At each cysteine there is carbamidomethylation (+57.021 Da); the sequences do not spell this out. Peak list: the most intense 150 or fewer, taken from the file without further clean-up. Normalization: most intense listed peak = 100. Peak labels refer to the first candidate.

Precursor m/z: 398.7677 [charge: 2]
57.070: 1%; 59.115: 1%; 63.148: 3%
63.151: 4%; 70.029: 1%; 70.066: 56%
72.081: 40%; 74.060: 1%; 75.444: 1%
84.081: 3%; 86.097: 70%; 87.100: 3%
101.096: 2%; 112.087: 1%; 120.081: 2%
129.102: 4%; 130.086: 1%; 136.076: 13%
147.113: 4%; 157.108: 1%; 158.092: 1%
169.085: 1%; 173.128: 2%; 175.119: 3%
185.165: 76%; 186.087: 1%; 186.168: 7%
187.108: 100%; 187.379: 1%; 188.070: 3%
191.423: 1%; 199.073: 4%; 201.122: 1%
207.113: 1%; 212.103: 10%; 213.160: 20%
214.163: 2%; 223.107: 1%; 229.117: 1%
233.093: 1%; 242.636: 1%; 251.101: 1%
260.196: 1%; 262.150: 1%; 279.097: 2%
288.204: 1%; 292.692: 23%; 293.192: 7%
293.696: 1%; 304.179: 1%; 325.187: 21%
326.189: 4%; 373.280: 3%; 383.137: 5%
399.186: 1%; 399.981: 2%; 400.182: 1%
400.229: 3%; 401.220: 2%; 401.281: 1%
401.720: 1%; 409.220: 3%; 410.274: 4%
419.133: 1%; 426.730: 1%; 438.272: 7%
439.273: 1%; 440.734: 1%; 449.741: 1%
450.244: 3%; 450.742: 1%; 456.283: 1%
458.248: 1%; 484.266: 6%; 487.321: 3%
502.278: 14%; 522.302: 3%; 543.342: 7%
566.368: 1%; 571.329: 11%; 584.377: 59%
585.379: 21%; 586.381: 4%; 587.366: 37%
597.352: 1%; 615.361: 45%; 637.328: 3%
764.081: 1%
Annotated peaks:
m/z 70.066: imm(P)
m/z 72.081: imm(V)
m/z 84.081: imm(K-NH3)
m/z 86.097: imm(L/I)
m/z 87.100: imm(L/I) isotope
m/z 129.102: y1-H2O
m/z 130.086: y1-NH3
m/z 147.113: y1
m/z 185.165: a2
m/z 186.168: a2 isotope
m/z 212.103: PN internal
m/z 213.160: b2
m/z 214.163: b2 isotope
m/z 260.196: y2
m/z 292.692: y5^2
m/z 293.192: y5^2 isotope
m/z 293.696: y5^2 2nd isotope
m/z 325.187: PNL internal
m/z 326.189: PNL internal isotope
m/z 373.280: y3
m/z 438.272: PNLL internal
m/z 439.273: PNLL internal isotope
m/z 487.321: y4
m/z 584.377: y5
m/z 585.379: y5 isotope
m/z 586.381: y5 2nd isotope
Best match: LVPNLLK
Match confidence: very likely
Next best: nothing close
Modified residues: none
Share of listed intensity explained: 59%
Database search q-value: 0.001
Protein match: Sll1530 protein (sll1530, P74357)
Position in protein: 168-174
Organism: Synechocystis sp.
Measured neutral mass: 795.521 Da

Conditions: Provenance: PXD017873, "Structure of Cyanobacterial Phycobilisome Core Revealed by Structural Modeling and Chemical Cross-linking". In terms of species, the sample is from Synechocystis sp. PCC 6803 substr. GT-S. Cleavage enzyme: trypsin. Note that the instrument was Q Exactive HF.